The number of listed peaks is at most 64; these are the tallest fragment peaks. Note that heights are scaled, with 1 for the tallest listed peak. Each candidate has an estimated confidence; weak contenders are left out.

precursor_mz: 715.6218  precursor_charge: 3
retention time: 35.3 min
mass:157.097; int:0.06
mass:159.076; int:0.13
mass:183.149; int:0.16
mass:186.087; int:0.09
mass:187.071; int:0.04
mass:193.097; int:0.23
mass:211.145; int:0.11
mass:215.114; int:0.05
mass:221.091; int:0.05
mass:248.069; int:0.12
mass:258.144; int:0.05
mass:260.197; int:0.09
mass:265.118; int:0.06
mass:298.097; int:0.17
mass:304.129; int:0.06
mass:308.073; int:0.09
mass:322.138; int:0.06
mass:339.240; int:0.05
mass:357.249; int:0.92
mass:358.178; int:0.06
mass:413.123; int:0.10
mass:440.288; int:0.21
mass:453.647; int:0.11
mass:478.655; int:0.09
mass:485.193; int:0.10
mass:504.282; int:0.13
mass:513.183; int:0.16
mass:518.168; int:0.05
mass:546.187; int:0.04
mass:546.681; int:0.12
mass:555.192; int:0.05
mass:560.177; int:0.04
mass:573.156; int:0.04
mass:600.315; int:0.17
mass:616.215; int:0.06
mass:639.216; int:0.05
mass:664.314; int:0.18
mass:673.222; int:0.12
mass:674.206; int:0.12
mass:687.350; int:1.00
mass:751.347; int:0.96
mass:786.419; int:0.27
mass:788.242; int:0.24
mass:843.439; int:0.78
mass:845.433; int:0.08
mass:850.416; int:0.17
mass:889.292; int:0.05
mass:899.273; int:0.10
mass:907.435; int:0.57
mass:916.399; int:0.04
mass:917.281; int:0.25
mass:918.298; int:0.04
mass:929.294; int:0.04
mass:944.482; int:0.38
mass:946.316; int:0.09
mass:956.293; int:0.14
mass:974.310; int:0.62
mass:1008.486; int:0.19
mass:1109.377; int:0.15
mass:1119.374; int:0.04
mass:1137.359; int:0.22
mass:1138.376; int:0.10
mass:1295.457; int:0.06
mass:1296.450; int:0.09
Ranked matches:
1. GGTC[Carbamidomethyl]HC[Carbamidomethyl]DEGYTGVSC[Carbamidomethyl]M[Oxidation]PLK, probability 0.99
PTMs: carbamidomethylation on C4, carbamidomethylation on C6, carbamidomethylation on C15 and oxidation on M16
Elemental formula: C85H133N25O32S4
Explained intensity: 90%
Bond coverage: 13 of 18
Neutral mass: 2143.844 Da
Residues the ladder does not order: G1-H5, L18-K19
Peak annotations:
  260.197 y2 +LK
  357.249 y3 +P
  504.282 y4 +M[Oxidation]
  664.314 y5 +C[Carbamidomethyl]
  751.347 y6 +S
  850.416 y7 +V
  907.435 y8 +G
  1008.486 y9 +T
  513.183 b5
  673.222 b6 +C[Carbamidomethyl]
  788.242 b7 +D
  917.281 b8 +E
  974.310 b9 +G
  1137.359 b10 +Y
  339.240 y3-H2O
  440.288 y4-CH4SO
  600.315 y5-CH4SO
  687.350 y6-CH4SO
  786.419 y7-CH4SO
  843.439 y8-CH4SO
  944.482 y9-CH4SO
  899.273 b8-H2O
  956.293 b9-H2O
  478.655 b9-H2O++
  1119.374 b10-H2O
  560.177 b10-H2O++
  639.216 b12-H2O++
  485.193 a5
  889.292 a8
  946.316 a9
  1109.377 a10
  157.097 int(GV)
  159.076 int(GT)
  183.149 int(PL-CO)
  187.071 int(EG)
  193.097 int(GY-CO)
  211.145 int(PL)
  221.091 int(GY)
  248.069 int(SC[Carbamidomethyl])
  258.144 int(TGV)
  265.118 int(YT)
  298.097 int(C[Carbamidomethyl]H)
  304.129 int(GYT-H2O)
  308.073 int(C[Carbamidomethyl]M[Oxidation])
  322.138 int(GYT)
  358.178 int(M[Oxidation]PL)
  413.123 int(HC[Carbamidomethyl]D)
  573.156 int(C[Carbamidomethyl]HC[Carbamidomethyl]D)

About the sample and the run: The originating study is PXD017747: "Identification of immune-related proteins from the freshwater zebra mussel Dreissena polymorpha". The sample is from Dreissena polymorpha. Proteins were digested with trypsin. Spectra from Q Exactive HF.